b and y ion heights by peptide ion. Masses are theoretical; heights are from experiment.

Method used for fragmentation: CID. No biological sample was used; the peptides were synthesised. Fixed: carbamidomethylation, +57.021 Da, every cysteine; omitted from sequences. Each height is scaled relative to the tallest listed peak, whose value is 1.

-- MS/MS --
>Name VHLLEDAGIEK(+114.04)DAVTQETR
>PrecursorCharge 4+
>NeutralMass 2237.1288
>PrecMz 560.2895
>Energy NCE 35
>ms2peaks
175.119=0.020 "y1" | 237.135=0.080 "b2"
267.138=0.040 "y4++" | 276.167=0.130 "y2"
296.676=0.010 "b5++" | 317.661=0.350 "y5++"
350.219=0.040 "b3" | 354.190=0.030 "b6++"
367.196=0.080 "y6++" | 387.867=0.020 "y9+++"
389.708=0.280 "b7++" | 402.714=0.030 "y7++"
405.209=0.280 "y3" | 418.219=0.110 "b8++"
430.881=0.020 "y10+++" | 440.570=0.050 "b11+++"
460.228=0.030 "y8++" | 463.303=0.090 "b4"
468.576=0.170 "y11+++" | 474.761=0.400 "b9++"
478.912=0.060 "b12+++" | 487.583=0.120 "y12+++"
502.591=0.090 "b13+++" | 511.262=0.060 "y13+++"
533.268=0.430 "y4" | 535.614=0.250 "b14+++"
539.282=0.210 "b10++" | 549.604=0.080 "y14+++"
569.297=0.220 "b15+++" | 581.297=0.240 "y9++"
592.345=0.060 "b5" | 611.983=0.060 "b16+++"
630.313=0.040 "y16+++" | 634.315=0.530 "y5"
645.818=0.690 "y10++" | 654.997=0.140 "b17+++"
660.351=0.090 "b11++" | 668.008=0.090 "y17+++"
688.680=0.060 "b18+++" | 702.360=0.120 "y11++"
707.372=0.150 "b6" | 713.694=0.950 "y18+++"
717.865=0.390 "b12++" | 730.871=0.350 "y12++"
733.384=0.090 "y6" | 753.383=0.860 "b13++"
766.389=0.040 "y13++" | 778.409=0.160 "b7"
802.918=1.000 "b14++" | 804.421=0.270 "y7"
823.903=0.020 "y14++" | 835.431=0.290 "b8"
853.441=0.090 "b15++" | 888.424=0.010 "y15++"
917.471=0.010 "b16++" | 948.515=0.060 "b9"
1077.557=0.010 "b10"

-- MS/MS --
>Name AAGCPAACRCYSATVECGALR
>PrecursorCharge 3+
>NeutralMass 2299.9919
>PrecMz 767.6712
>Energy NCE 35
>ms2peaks
359.240=0.010 "y3" | 360.134=0.060 "b4"
416.262=0.020 "y4" | 528.224=0.020 "b6"
538.215=0.020 "b10++" | 576.292=0.080 "y5"
599.261=0.020 "b7" | 613.795=0.010 "y11++"
619.747=0.050 "b11++" | 663.263=0.060 "b12++"
693.811=0.020 "y12++" | 698.781=0.090 "b13++"
705.335=0.230 "y6" | 749.305=0.180 "b14++"
759.291=0.050 "b8" | 798.839=0.070 "b15++"
804.403=0.090 "y7" | 851.877=0.040 "y14++"
863.361=0.050 "b16++" | 887.395=0.070 "y15++"
905.451=0.120 "y8" | 922.914=0.040 "y16++"
943.376=0.030 "b17++" | 971.887=1.000 "b18++"
976.488=0.050 "y9" | 1007.405=0.030 "b19++"
1051.455=0.020 "y18++" | 1063.520=0.080 "y10"
1079.966=0.040 "y19++"

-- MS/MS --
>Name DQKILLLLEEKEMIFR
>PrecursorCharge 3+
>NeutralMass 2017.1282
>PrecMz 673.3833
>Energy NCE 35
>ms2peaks
243.140=0.031 "b4++" | 244.093=0.062 "b2"
299.682=0.016 "b5++" | 322.187=0.062 "y2"
356.224=0.047 "b6++" | 372.188=0.062 "b3"
412.766=0.078 "b7++" | 435.271=0.062 "y3"
469.308=0.031 "b8++" | 476.750=0.094 "y7++"
485.272=0.156 "b4" | 533.829=0.031 "b9++"
541.271=0.094 "y8++" | 566.312=0.156 "y4"
597.813=0.172 "y9++" | 598.356=0.188 "b5"
654.355=0.344 "y10++" | 662.398=0.203 "b11++"
695.354=0.266 "y5" | 711.440=0.375 "b6"
726.919=0.078 "b12++" | 767.439=0.859 "y12++"
792.439=0.031 "b13++" | 823.449=0.672 "y6"
824.524=0.938 "b7" | 888.029=1.000 "y14++"
922.516=0.062 "b15++" | 937.608=0.062 "b8"
952.492=0.109 "y7" | 1066.651=0.047 "b9"
1081.535=0.078 "y8" | 1194.619=0.031 "y9"
1195.693=0.047 "b10"

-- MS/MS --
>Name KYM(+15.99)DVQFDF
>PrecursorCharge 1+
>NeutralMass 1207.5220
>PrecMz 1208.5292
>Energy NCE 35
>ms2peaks
439.201=0.050 "b3" | 554.228=0.130 "b4"
556.240=0.050 "y4" | 653.296=0.260 "b5"
655.309=0.020 "y5" | 781.355=0.180 "b6"
917.371=0.020 "y7" | 928.423=0.350 "b7"
1043.450=1.000 "b8" | 1080.434=0.110 "y8"

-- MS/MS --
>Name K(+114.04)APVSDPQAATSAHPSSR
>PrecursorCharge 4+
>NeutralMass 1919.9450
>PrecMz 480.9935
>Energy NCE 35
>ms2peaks
314.182=0.040 "b2" | 356.685=0.030 "b6++"
371.186=0.010 "y7++" | 403.871=1.000 "y12+++"
421.709=0.080 "y8++" | 442.213=0.070 "y13+++"
446.236=0.020 "y4" | 457.228=0.250 "y9++"
469.241=0.090 "b8++" | 471.224=0.010 "y14+++"
492.746=0.340 "y10++" | 504.759=0.140 "b9++"
510.303=0.030 "b4" | 536.597=0.100 "y16+++"
540.278=0.040 "b10++" | 556.776=0.040 "y11++"
597.336=0.030 "b5" | 605.302=0.080 "y12++"
706.332=0.020 "y14++" | 712.362=0.220 "b6"

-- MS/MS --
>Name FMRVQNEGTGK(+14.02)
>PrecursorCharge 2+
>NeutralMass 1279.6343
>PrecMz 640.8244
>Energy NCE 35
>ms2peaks
218.150=0.120 "y2" | 279.116=0.080 "b2"
319.198=0.110 "y3" | 374.185=0.100 "y7++"
376.219=0.700 "y4" | 388.697=0.040 "b6++"
423.719=0.020 "y8++" | 435.217=0.260 "b3"
453.219=0.040 "b7++" | 481.729=0.030 "b8++"
501.770=0.250 "y9++" | 505.262=0.110 "y5"
532.253=0.050 "b9++" | 534.286=0.090 "b4"
560.764=0.030 "b10++" | 567.290=0.160 "y10++"
619.305=0.440 "y6" | 662.344=0.180 "b5"
747.363=0.200 "y7" | 776.387=0.170 "b6"
846.432=0.550 "y8" | 905.430=1.000 "b7"
962.451=0.170 "b8" | 1002.533=0.040 "y9"
1063.499=0.200 "b9" | 1120.520=0.360 "b10"
1133.573=0.030 "y10"

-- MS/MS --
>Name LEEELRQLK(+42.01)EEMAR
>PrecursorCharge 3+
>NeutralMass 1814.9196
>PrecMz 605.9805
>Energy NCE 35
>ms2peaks
243.134=0.110 "b2" | 246.156=0.030 "y2"
372.177=0.030 "b3" | 377.197=0.040 "y3"
385.706=0.020 "b6++" | 403.197=0.030 "y6++"
449.735=0.030 "b7++" | 459.739=0.020 "y7++"
501.219=0.040 "b4" | 506.239=0.120 "y4"
523.769=0.020 "y8++" | 591.330=0.360 "b9++"
601.819=0.010 "y9++" | 614.303=0.010 "b5"
635.282=0.210 "y5" | 655.851=0.080 "b10++"
658.361=0.080 "y10++" | 720.372=0.050 "b11++"
722.882=0.140 "y11++" | 770.404=0.030 "b6"
785.893=0.030 "b12++" | 787.404=1.000 "y12++"
805.387=0.090 "y6" | 821.411=0.020 "b13++"
851.925=0.090 "y13++" | 898.463=0.030 "b7"
918.471=0.010 "y7" | 1011.547=0.020 "b8"
1046.530=0.020 "y8"

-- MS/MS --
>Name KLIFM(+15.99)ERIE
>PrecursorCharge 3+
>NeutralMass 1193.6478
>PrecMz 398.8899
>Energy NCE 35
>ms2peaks
148.060=0.148 "y1" | 242.186=0.037 "b2"
251.673=0.012 "b4++" | 261.145=0.099 "y2"
325.191=0.617 "b5++" | 347.165=0.407 "y5++"
355.270=0.222 "b3" | 389.712=0.086 "b6++"
417.246=0.123 "y3" | 420.700=0.247 "y6++"
467.763=0.185 "b7++" | 477.242=0.136 "y7++"
502.339=0.432 "b4" | 524.305=1.000 "b8++"
533.784=0.049 "y8++" | 546.288=0.580 "y4"
649.374=0.037 "b5" | 693.324=0.037 "y5"

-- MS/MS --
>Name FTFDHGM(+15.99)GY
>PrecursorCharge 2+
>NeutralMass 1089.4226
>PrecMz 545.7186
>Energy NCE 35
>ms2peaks
182.081=0.160 "y1" | 239.103=0.260 "y2"
249.123=0.340 "b2" | 386.138=0.030 "y3"
421.661=0.190 "y7++" | 426.671=0.090 "b7++"
443.159=0.070 "y4" | 455.182=0.200 "b8++"
472.184=0.130 "y8++" | 511.219=0.090 "b4"
580.218=0.080 "y5" | 648.278=0.110 "b5"
695.245=0.180 "y6" | 705.299=0.040 "b6"
842.314=1.000 "y7" | 852.334=0.510 "b7"
909.356=0.230 "b8" | 943.361=0.140 "y8"

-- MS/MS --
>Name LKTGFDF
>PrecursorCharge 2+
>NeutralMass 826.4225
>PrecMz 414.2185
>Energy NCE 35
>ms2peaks
166.086=0.390 "y1" | 242.186=0.530 "b2"
281.113=0.140 "y2" | 331.679=0.060 "b6++"
343.234=0.040 "b3" | 357.676=0.020 "y6++"
400.255=0.060 "b4" | 428.182=0.030 "y3"
485.203=0.020 "y4" | 547.324=0.110 "b5"
586.251=1.000 "y5" | 662.351=0.490 "b6"
714.346=0.150 "y6"